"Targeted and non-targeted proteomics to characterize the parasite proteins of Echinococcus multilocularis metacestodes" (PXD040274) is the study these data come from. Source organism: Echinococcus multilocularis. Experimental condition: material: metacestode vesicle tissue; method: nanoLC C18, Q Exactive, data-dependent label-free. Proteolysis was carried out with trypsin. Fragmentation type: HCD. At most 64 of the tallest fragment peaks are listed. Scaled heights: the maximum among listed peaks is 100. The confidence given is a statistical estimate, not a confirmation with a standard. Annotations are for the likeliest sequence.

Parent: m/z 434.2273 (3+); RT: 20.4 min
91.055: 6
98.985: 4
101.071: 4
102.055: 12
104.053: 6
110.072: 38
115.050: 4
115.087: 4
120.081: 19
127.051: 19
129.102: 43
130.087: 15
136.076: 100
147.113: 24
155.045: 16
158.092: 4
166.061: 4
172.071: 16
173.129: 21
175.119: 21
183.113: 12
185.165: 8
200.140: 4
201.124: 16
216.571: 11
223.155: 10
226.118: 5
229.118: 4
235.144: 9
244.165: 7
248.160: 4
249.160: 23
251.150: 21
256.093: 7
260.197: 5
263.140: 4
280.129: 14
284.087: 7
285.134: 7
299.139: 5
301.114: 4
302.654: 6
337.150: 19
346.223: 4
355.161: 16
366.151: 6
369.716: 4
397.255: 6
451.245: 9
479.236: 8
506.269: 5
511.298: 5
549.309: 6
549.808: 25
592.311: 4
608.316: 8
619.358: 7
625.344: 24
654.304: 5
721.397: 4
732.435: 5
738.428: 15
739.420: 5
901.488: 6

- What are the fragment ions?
  y1 +K: 147.113
y2 +L: 260.197
y3 +H: 397.255
y4 +N: 511.298
y5 +N: 625.344
y6 +L: 738.428
y6++: 369.716
y7 +Y: 901.488
y7++: 451.245
b2 +GN: 172.071
b3 +E: 301.114
y1-H2O: 129.102
y1-NH3: 130.087
y5-NH3: 608.316
y6-NH3: 721.397
b2-NH3: 155.045
b3-NH3: 284.087
internal NNH: 366.151
internal LNNH: 479.236
immonium E: 102.055
immonium H: 110.072
immonium Y: 136.076

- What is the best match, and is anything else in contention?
  1. GNEVYLNNHLK	0.99

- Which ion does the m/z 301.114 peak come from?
  m/z: 301.114 | Ion: b3 | Description: the first 3 residues (GNE), charge 1+